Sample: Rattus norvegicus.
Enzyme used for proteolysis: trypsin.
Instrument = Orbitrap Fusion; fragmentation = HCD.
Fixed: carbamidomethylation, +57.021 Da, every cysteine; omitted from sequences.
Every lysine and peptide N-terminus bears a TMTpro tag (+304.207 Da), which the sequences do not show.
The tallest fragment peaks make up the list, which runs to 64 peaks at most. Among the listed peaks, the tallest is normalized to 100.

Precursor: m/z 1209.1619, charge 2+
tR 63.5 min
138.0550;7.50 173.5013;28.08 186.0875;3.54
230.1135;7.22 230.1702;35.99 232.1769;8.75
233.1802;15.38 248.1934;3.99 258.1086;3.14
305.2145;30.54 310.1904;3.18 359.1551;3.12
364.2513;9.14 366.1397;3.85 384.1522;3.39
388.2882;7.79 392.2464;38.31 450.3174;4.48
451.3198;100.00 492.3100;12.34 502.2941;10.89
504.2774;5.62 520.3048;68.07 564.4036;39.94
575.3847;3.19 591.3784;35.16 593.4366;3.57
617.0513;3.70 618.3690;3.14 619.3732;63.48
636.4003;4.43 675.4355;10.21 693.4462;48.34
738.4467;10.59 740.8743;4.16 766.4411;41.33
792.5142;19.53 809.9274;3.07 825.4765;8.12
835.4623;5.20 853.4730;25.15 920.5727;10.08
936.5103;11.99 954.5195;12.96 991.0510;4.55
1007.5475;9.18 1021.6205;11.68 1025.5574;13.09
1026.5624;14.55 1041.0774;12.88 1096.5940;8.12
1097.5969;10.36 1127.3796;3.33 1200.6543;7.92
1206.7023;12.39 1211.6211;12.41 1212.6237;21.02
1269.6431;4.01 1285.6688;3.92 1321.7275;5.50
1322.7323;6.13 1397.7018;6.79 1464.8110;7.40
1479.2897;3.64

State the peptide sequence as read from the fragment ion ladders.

In neutral form, the 2+ precursor at m/z 1209.1619 has a mass of 2416.309 Da.

The y ladder begins at 19.018 (water plus a proton) and is read from the C-terminus:
y1 451.3198: +432.3020 = K(+304.21)
y2 564.4036: +113.0838 = L/I
y3 693.4462: +129.0426 = E
y4 792.5142: +99.0680 = V
y5 920.5727: +128.0585 = Q
y6 1021.6205: +101.0478 = T
y8 1206.7023: +185.0818 = a gap that could be A + N, or G + Q
y9 1321.7275: +115.0252 = D
From the last y ion up to MH+: 1095.59 = a gap, not read here

Reading the b ions from the N-terminus, with a proton (1.007) as the start:
b1 392.2464: +391.2391 = S with the terminal +304.21
b2 520.3048: +128.0584 = Q
b3 619.3732: +99.0684 = V
b4 766.4411: +147.0679 = F
b5 853.4730: +87.0319 = S
b6 954.5195: +101.0465 = T
b7 1025.5574: +71.0379 = A
b8 1096.5940: +71.0366 = A
b9 1211.6211: +115.0271 = D

These steps get as far as SQVFSTAAD[185.0818 Da]TQVELK, leaving the gaps open. Read L as L or I.

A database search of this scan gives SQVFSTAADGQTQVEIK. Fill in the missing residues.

GQ weighs 185.080, for the gap of 185.0818.
Total: 2416.309 Da calculated, 2416.309 Da from the precursor.

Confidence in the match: 99%
Assigned peaks:
mz,ion
451.3198,y1
564.4036,y2
693.4462,y3
792.5142,y4
920.5727,y5
1021.6205,y6
1206.7023,y8
1321.7275,y9
392.2464,b1
520.3048,b2
619.3732,b3
766.4411,b4
853.4730,b5
954.5195,b6
1025.5574,b7
1096.5940,b8
1211.6211,b9
675.4355,y3-H2O
502.2941,b2-H2O
835.4623,b5-H2O
936.5103,b6-H2O
1007.5475,b7-H2O
364.2513,a1
492.3100,a2
591.3784,a3
738.4467,a4
825.4765,a5
1200.6543,parent-NH3(2+)
186.0875,int GQ
230.1135,int QT
258.1086,int AAD
359.1551,int TAAD
305.2145,cleaved tag
1026.5624,b7 13C
1097.5969,b8 13C
1322.7323,y9 13C